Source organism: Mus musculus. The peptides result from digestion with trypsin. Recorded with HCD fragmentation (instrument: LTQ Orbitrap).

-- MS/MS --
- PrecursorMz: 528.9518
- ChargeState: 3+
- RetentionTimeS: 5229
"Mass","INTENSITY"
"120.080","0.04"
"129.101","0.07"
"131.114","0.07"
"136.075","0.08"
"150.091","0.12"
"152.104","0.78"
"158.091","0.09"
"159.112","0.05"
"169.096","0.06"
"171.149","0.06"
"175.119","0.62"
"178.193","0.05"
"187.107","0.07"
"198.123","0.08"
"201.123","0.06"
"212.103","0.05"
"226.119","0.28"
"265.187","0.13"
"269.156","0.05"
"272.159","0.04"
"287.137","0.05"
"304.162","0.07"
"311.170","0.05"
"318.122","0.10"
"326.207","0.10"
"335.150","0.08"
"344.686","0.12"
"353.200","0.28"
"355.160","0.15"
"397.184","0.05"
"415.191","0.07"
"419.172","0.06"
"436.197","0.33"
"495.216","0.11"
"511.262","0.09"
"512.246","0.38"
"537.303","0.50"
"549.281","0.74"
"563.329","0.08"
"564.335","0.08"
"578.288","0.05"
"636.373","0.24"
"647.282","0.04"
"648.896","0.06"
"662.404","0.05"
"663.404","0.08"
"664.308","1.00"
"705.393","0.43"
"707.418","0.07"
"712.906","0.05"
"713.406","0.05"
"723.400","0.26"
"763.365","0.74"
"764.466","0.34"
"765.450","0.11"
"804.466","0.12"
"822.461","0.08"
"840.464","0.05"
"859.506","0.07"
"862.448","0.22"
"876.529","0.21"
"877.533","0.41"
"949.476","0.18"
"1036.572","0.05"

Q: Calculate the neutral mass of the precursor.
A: (m/z − 1.00728) × 3 = 1583.834 Da.

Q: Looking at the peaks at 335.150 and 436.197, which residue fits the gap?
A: Measured gap 101.047 versus residue mass 101.048: a match to threonine (T).

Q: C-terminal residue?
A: Arginine (R).

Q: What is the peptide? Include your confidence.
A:
1) (me2)-VPTPNVSVVDLTC(cam)R: highly likely, 90%

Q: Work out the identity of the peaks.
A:
158.091 → y1-17
159.112 → internal VS-28
169.096 → internal VS-18
175.119 → y1
187.107 → internal VS
212.103 → internal PN
311.170 → internal PNV
318.122 → y2-17
326.207 → b3
335.150 → y2
419.172 → y3-17
436.197 → y3
537.303 → b5
549.281 → y4
636.373 → b6
647.282 → y5-17
664.308 → y5
705.393 → b7-18
723.400 → b7
804.466 → b8-18
862.448 → y7
949.476 → y8
1036.572 → b10

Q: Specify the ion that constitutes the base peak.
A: m/z 664.308 is y5: the last 5 residues (DLTCR), charge 1+.

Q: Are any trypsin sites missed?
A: Zero missed sites.

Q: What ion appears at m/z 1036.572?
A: That peak, m/z 1036.572, is b10: the first 10 residues (VPTPNVSVVD), charge 1+.

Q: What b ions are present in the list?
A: b3, b5, b6, b7 and b10.